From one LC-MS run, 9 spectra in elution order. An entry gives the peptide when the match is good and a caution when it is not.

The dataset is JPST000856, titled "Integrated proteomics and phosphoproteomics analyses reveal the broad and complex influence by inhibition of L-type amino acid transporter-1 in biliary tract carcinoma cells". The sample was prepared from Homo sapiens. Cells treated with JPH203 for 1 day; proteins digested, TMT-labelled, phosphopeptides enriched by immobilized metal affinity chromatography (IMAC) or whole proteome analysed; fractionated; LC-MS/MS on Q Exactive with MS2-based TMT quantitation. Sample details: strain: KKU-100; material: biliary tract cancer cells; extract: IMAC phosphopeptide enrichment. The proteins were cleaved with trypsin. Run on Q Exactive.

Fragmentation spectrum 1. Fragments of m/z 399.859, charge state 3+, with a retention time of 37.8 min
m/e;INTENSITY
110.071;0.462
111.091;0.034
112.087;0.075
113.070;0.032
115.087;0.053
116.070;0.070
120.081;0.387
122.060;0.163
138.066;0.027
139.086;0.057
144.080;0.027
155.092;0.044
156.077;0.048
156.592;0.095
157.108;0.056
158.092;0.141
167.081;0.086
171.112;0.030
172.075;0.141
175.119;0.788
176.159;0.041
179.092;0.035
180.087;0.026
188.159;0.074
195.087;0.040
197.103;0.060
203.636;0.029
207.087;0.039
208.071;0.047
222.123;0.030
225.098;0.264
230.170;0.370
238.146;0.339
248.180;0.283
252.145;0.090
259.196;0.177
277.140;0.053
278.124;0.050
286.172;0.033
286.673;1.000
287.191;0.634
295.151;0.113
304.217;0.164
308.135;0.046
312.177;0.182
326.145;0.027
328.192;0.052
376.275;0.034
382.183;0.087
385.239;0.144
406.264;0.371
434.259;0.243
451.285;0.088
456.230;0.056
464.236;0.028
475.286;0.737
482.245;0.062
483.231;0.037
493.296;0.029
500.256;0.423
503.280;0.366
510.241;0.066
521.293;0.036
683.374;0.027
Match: (tmt)-GFS(ph)PTSHR
Conf.: confident
Other possibilities: nothing close
Backbone bonds with an ion: 5 of 7 | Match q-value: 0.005 | Source protein: General transcription factor 3C polypeptide 2 (GTF3C2, Q8WUA4)
Peak labels:
175.119 y1
287.191 b1
110.071 imm H
500.256 y4
120.081 imm F
406.264 a2
230.170 tag ion
503.280 b3-H3PO4
225.098 int. SH
434.259 b2
312.177 y2
259.196 a1
158.092 y1-NH3
295.151 y2-NH3
156.592 y2++
382.183 y3-NH3
112.087 imm R-NH3
482.245 y4-H2O
197.103 int. SH-CO
157.108 y1-H2O
308.135 int. TSH-H2O
207.087 int. SH-H2O
483.231 y4-NH3
326.145 int. TSH

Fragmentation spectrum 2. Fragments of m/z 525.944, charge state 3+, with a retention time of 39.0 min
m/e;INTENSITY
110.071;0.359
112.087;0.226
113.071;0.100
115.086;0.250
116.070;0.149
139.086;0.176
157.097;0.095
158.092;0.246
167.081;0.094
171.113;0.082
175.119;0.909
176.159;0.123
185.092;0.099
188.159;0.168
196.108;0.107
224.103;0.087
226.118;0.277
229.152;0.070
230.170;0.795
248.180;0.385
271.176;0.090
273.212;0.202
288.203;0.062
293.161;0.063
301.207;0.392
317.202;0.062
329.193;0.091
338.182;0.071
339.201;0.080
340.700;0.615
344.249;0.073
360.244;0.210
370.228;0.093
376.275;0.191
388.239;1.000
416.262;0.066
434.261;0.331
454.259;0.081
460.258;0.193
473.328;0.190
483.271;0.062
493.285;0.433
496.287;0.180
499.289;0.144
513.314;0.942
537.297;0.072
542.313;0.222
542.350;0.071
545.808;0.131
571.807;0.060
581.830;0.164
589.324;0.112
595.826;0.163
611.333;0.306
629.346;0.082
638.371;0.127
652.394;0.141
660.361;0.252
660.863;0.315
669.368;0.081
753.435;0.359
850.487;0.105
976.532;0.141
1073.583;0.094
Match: (tmt)-ASPGS(ph)PTRPQIR
Conf.: confident
Other possibilities: nothing close
Backbone bonds with an ion: 8 of 11 | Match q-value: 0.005 | Source protein: Zinc finger E-box-binding homeobox 1 (ZEB1, P37275)
Peak labels:
388.239 b2
513.314 y4
175.119 y1
230.170 tag ion
493.285 p-H3PO4+++
301.207 b1
753.435 y6-NH3
434.261 y7++
611.333 b5-H3PO4
226.118 int. PQ
158.092 y1-NH3
112.087 imm R-NH3
542.313 b4
360.244 a2
273.212 a1
496.287 y4-NH3
595.826 b10-H3PO4++
652.394 y5-NH3
545.808 y10-H3PO4++
589.324 y11-H3PO4++
850.487 y7-NH3
185.092 int. SP
157.097 int. SP-CO
167.081 int. SP-H2O
370.228 b2-H2O
271.176 y2-NH3
339.201 int. PQI
416.262 y3
288.203 y2
483.271 b8-H3PO4++

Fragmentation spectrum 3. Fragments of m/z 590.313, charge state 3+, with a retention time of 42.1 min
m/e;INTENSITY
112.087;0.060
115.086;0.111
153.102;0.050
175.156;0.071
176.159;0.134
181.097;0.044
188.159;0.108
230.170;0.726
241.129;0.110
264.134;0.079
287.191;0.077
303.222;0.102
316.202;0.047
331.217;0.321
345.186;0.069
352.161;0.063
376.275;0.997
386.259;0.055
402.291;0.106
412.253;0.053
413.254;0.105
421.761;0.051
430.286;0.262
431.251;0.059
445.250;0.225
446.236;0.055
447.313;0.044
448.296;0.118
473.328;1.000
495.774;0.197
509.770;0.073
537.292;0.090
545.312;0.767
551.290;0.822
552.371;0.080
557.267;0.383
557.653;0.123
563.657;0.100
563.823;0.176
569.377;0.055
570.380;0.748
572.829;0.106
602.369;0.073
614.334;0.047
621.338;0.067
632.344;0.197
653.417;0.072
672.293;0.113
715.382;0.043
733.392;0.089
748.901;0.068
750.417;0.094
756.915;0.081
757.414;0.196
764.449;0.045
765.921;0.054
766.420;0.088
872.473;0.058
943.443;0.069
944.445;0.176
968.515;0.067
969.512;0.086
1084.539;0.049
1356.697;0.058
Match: (tmt)-TVN(deam)S(ph)TRETPPK(tmt)
Conf.: leaning
Other possibilities: nothing close
Peak labels:
473.328 y2
376.275 y1
551.290 b8-H3PO4++
545.312 b3
570.380 y3
230.170 tag ion
331.217 b1
430.286 b2
563.823 y8-H3PO4++
557.653 p-H3PO4+++
402.291 a2
303.222 a1
552.371 y3-H2O
653.417 y4-H2O
621.338 y9-H3PO4++
112.087 imm R-NH3
614.334 b4-H3PO4
715.382 b5-H3PO4

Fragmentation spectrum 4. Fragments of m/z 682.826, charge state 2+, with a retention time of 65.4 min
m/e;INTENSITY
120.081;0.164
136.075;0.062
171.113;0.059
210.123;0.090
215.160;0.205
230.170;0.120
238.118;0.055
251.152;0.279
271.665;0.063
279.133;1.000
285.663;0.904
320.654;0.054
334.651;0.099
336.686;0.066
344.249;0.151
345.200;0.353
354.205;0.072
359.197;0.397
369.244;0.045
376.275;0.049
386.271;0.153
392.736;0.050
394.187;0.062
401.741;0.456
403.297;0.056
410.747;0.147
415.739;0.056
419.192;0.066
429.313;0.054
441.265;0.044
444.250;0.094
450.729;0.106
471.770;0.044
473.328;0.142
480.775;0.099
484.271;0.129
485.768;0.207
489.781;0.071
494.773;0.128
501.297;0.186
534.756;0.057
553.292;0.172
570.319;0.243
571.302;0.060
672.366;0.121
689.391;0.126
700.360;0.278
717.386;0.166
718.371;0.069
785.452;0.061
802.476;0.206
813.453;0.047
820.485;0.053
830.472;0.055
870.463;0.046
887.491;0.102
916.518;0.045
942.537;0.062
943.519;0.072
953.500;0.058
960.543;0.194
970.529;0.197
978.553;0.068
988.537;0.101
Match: (tmt)-RDS(ph)FIGTPY
Conf.: confident
Other possibilities: nothing close
Backbone bonds with an ion: 3 of 8
Peak labels:
279.133 y2
359.197 b4-H3PO4++
570.319 b3-H3PO4
501.297 b2
717.386 b4-H3PO4
120.081 imm F
386.271 b1
484.271 b2-NH3
494.773 b7-H3PO4++
230.170 tag ion
887.491 b6-H3PO4
988.537 b7-H3PO4
444.250 b6-H3PO4++
419.192 y4-H2O
136.075 imm Y
534.756 b7-H2O++
415.739 b5-H3PO4++
830.472 b5-H3PO4

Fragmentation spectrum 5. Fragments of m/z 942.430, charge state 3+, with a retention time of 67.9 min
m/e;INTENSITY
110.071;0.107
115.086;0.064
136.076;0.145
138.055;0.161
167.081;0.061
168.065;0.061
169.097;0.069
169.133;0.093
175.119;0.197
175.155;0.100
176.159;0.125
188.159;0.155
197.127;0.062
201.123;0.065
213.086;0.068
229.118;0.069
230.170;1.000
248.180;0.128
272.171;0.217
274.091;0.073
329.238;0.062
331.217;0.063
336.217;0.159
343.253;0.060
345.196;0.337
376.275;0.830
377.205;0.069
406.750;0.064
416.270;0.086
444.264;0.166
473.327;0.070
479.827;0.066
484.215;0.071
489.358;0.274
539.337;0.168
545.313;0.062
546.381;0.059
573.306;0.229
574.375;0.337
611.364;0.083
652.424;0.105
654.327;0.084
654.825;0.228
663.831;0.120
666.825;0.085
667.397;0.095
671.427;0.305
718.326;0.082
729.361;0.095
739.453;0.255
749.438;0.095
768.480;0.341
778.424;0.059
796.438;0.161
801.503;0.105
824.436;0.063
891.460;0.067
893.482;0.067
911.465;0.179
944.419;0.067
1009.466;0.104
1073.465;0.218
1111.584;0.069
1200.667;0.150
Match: (tmt)-DVES(ph)SLSSC(cam)RNSSS(ph)TVSYLK(tmt) selected as M+1
Conf.: doubtful
Other possibilities: (tmt)-DVESS(ph)LSSC(cam)RNSSS(ph)TVSYLK(tmt) selected as M+1 (doubtful); (tmt)-DVES(ph)SLSSC(cam)RNSS(ph)STVSYLK(tmt) selected as M+1 (doubtful); (tmt)-DVESS(ph)LSSC(cam)RNSS(ph)STVSYLK(tmt) selected as M+1 (doubtful)
Same sequence; the site is what is uncertain.
Peak labels (best match):
230.170 tag ion
376.275 y1
345.196 b1
489.358 y2
739.453 y4
573.306 b3
444.264 b2
136.076 imm Y
652.424 y3
729.361 b5-H3PO4
416.270 a2
666.825 b10-H3PO4++
545.313 a3

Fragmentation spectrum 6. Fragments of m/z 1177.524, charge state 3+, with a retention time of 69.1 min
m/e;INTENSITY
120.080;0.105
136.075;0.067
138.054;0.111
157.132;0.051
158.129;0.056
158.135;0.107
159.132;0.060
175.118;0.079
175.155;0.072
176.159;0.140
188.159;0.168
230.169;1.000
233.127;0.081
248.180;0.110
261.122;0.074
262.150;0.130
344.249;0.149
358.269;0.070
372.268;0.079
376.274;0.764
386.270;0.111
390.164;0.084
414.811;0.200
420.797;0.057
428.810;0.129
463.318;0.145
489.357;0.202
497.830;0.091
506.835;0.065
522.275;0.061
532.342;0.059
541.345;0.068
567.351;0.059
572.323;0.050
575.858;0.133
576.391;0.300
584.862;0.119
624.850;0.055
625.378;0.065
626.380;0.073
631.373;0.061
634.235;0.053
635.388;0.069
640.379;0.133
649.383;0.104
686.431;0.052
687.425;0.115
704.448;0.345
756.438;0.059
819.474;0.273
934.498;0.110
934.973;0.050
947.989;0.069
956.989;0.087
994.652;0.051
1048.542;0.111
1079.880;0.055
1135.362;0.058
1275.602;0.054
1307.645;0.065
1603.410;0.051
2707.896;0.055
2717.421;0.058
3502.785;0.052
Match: (tmt)-RK(tmt)LS(ph)SSS(ph)EPY(ph)EEDEFNDDQSIK(tmt)
Conf.: doubtful
Other possibilities: (tmt)-RK(tmt)LS(ph)SS(ph)S(ph)EPYEEDEFNDDQSIK(tmt) (doubtful); (tmt)-RK(tmt)LS(ph)SS(ph)SEPY(ph)EEDEFNDDQSIK(tmt) (doubtful)
Same sequence; the site is what is uncertain.
Source protein: SWI/SNF-related matrix-associated actin-dependent regulator of chromatin subfamily A containing DEAD/H box 1 (SMARCAD1, Q9H4L7)
Peak labels (best match):
230.169 tag ion
376.274 y1
704.448 y4
576.391 y3
819.474 y5
489.357 y2
463.318 b4-H3PO4++
428.810 b3++
687.425 y4-NH3
1048.542 y7
386.270 b1
934.498 y6
120.080 imm F
372.268 b2++
136.075 imm Y
506.835 b5-H3PO4++
686.431 y4-H2O

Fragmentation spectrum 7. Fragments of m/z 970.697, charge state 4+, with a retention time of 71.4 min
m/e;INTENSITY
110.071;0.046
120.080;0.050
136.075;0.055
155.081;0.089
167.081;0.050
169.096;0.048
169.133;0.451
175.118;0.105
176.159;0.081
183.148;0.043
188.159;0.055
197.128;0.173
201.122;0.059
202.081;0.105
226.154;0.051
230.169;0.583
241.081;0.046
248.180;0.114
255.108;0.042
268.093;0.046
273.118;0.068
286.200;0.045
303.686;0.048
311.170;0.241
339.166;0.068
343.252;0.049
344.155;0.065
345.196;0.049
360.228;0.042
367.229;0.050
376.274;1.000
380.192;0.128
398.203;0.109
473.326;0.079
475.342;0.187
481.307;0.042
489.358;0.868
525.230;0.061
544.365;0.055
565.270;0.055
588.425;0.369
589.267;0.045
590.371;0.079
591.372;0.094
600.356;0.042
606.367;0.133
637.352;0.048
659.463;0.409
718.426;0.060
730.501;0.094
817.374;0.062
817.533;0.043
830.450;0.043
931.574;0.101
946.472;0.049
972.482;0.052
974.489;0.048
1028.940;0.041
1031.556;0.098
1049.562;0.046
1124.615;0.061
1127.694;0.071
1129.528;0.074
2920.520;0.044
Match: (tmt)-HRT(ph)LENS(ph)PIS(ph)SC(cam)DTSDTEGPVPVNSAAVLK(tmt)
Conf.: doubtful
Other possibilities: (tmt)-HRT(ph)LENS(ph)PISS(ph)C(cam)DTSDTEGPVPVNSAAVLK(tmt) (doubtful); (tmt)-HRT(ph)LENS(ph)PISSC(cam)DTS(ph)DTEGPVPVNSAAVLK(tmt) (doubtful); (tmt)-HRT(ph)LENS(ph)PISSC(cam)DT(ph)SDTEGPVPVNSAAVLK(tmt) (doubtful)
Same sequence; the site is what is uncertain.
Peak labels (best match):
376.274 y1
489.358 y2
230.169 tag ion
169.133 int. PV-CO
659.463 y4
588.425 y3
311.170 int. PVN
197.128 int. PV
606.367 b3-H3PO4
398.203 int. PVNS
202.081 int. NS
931.574 y7
730.501 y5
155.081 int. GP
1129.528 b7-H3PO4
1127.694 y9
273.118 int. NSA
344.155 int. NSAA
565.270 b7-H3PO4++
367.229 b1
946.472 b5
303.686 b3-H3PO4++
110.071 imm H
817.533 y6
255.108 int. NSA-H2O
360.228 b4-H3PO4++

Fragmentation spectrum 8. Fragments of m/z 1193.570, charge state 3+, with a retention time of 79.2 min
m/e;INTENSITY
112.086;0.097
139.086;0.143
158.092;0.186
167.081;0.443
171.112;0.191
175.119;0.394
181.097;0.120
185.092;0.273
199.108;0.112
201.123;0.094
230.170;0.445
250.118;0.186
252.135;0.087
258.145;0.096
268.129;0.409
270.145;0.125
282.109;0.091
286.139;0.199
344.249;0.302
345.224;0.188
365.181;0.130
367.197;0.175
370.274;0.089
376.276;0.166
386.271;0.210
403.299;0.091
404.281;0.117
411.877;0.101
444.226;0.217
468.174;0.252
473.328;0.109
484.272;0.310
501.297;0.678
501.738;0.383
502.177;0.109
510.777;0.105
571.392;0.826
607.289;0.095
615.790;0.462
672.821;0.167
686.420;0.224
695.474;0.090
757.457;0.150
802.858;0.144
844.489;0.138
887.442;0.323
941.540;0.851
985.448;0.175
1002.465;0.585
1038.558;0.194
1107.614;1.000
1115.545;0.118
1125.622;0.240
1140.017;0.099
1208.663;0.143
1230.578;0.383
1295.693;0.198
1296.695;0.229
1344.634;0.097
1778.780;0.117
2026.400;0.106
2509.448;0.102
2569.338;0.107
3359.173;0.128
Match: (tmt)-RDPS(ph)SNDINGGMEPTPSTVSTPSPSADLLGLR selected as M+1
Conf.: fairly confident
Other possibilities: nothing close
Backbone bonds with an ion: 10 of 31
Peak labels:
1107.614 y11-H2O
941.540 y9
571.392 y5
501.297 b2
230.170 tag ion
167.081 int. PS-H2O
268.129 int. TPS-H2O
175.119 y1
484.272 b2-NH3
185.092 int. PS
1125.622 y11
1296.695 y13-H2O isotope
686.420 y6
386.271 b1
286.139 int. TPS
1295.693 y13-H2O
171.112 int. LG
345.224 y3
158.092 y1-NH3
757.457 y7
1208.663 y12-H2O
844.489 y8
181.097 int. PT-H2O
199.108 int. PT
112.086 imm R-NH3
201.123 int. TV

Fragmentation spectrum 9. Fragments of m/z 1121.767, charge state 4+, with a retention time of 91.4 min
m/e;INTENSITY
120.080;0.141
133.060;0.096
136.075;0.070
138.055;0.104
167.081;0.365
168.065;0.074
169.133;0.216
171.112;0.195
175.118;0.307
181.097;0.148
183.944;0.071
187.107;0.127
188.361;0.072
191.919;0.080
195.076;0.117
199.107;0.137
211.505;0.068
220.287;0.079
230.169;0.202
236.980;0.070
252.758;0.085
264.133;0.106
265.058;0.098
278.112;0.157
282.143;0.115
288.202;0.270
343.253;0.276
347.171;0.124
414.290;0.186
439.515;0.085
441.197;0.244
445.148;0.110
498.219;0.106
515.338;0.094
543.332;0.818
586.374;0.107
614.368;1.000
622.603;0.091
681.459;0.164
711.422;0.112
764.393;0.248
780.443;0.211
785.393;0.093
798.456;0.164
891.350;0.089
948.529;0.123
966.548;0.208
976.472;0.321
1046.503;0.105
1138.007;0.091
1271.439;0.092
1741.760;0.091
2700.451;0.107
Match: (tmt)-LAEAPSPAPT(ph)PS(ph)PTPVEDLGPQTSTSPGRLS(ph)PDFAEELR
Conf.: doubtful
Other possibilities: (tmt)-LAEAPSPAPT(ph)PSPTPVEDLGPQTSTS(ph)PGRLS(ph)PDFAEELR (doubtful); (tmt)-LAEAPSPAPT(ph)PSPT(ph)PVEDLGPQTSTSPGRLS(ph)PDFAEELR (doubtful); (tmt)-LAEAPSPAPTPS(ph)PTPVEDLGPQTSTS(ph)PGRLS(ph)PDFAEELR (doubtful)
Same sequence; the site is what is uncertain.
Peak labels (best match):
614.368 b4
543.332 b3
976.472 y8
175.118 y1
343.253 b1
288.202 y2
764.393 y6
441.197 int. PVED
780.443 b6-H2O
966.548 b8
230.169 tag ion
171.112 int. LG
414.290 b2
798.456 b6
181.097 int. PT-H2O
120.080 imm F
199.107 int. PT
948.529 b8-H2O
282.143 int. PSP
711.422 b5
586.374 a4
264.133 int. PSP-H2O
265.058 int. PS(ph)
515.338 a3